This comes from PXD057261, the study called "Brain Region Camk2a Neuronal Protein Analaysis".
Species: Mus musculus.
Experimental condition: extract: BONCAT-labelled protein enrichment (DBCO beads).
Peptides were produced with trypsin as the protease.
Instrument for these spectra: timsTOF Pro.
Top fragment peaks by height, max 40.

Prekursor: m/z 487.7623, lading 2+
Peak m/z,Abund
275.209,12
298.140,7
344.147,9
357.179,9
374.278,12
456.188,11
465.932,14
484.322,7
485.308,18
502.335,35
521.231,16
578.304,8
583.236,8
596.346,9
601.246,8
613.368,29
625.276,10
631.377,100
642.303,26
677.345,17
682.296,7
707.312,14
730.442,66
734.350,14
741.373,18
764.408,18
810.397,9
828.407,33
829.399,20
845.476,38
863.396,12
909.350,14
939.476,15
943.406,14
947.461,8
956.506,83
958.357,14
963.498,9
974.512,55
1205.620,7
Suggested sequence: EDVEQVKK [near certain, 99%]
Modifications: none
Monoisotopic mass: 973.5080 Da
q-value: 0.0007
Source protein: Syntaxin-1B (Stx1b, P61264)
Residues: 48-55
Protein's organism: Mus musculus
Observed mass: 973.510 Da
Order not fixed by the main ion series: none
Peaks accounted for: 275.209 -> y2, 374.278 -> y3, 502.335 -> y4, 631.377 -> y5, 730.442 -> y6, 845.476 -> y7, 344.147 -> b3, 601.246 -> b5, 828.407 -> b7, 484.322 -> y4-H2O, 485.308 -> y4-NH3, 613.368 -> y5-H2O, 583.236 -> b5-H2O, 682.296 -> b6-H2O, 810.397 -> b7-H2O, 974.512 -> parent, 357.179 -> internal-VEQ